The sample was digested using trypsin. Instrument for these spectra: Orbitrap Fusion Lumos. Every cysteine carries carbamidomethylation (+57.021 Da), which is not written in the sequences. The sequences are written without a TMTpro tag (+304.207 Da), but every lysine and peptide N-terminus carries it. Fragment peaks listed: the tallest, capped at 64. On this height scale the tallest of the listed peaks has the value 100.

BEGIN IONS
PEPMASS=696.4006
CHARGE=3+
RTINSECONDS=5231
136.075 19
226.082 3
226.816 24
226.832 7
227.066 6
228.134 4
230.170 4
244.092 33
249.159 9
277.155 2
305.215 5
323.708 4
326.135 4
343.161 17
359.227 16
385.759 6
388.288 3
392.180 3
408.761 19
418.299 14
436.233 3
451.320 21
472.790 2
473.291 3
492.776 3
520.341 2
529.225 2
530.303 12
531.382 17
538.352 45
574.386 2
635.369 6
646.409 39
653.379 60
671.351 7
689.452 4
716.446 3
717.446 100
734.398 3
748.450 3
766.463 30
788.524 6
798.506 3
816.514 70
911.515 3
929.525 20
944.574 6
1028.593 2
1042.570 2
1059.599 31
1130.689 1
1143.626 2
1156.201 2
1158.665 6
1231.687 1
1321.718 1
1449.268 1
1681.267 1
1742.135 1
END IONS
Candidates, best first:
- LIN(+0.98)AVQDVYLDSK, confident
PTMs: deamidation on N3
Calculated monoisotopic mass: 2086.1807 Da
Precursor error: -0.4 ppm
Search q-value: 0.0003
Measured neutral mass: 2086.180 Da
Residues whose order the peaks leave open: none
Marked peaks: imm. Y = 136.075, int VQ = 228.134, int QD = 244.092, int YL-CO = 249.159, int YL = 277.155, intact tag = 305.215, int VQD = 343.161, int YLD = 392.180, b1 = 418.299, y1 = 451.320, y2-H2O = 520.341, b2 = 531.382, y2 = 538.352, y3-H2O = 635.369, b3 = 646.409, y3 = 653.379, a4 = 689.452, b4 = 717.446, y4-H2O = 748.450, y4 = 766.463, a5 = 788.524, b5-H2O = 798.506, b5 = 816.514, y5-H2O = 911.515, y5 = 929.525, b6 = 944.574, y6 = 1028.593, b7-NH3 = 1042.570, b7 = 1059.599, y7 = 1143.626, b8 = 1158.665